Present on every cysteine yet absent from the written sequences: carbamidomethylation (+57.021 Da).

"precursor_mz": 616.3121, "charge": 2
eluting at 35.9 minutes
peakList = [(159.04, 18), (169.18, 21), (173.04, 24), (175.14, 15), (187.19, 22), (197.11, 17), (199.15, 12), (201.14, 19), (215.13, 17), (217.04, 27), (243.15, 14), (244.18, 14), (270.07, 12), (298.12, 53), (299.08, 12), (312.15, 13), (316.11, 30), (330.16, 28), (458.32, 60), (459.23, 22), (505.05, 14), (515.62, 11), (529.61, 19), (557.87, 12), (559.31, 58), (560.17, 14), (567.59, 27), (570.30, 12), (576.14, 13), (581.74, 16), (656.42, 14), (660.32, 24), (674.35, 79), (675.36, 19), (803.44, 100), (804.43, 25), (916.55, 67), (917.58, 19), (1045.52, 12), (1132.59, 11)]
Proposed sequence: VSELEDTPSVR
How sure: 99%
Precursor error: +0.4 ppm
Bond coverage: 8 of 10
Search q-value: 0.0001
Order not fixed by the main ion series: P8-V10
Ion assignments:
mz,ion
159.04,a2
169.18,b2-18
175.14,y1
187.19,b2
298.12,b3-18
316.11,b3
458.32,y4
459.23,y4 isotope
559.31,y5
560.17,y5 isotope
674.35,y6
675.36,y6 isotope
803.44,y7
804.43,y7 isotope
916.55,y8
917.58,y8 isotope
1045.52,y9
1132.59,y10

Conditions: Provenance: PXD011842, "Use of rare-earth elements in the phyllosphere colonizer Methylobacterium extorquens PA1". Sample species: Methylorubrum extorquens PA1. Sample details: strain: PA1; material: bacterial cells. The protein sample was treated with trypsin for digestion. Run on Orbitrap Fusion, fragmented with HCD. Expect fragment mass errors of up to 0.5 m/z.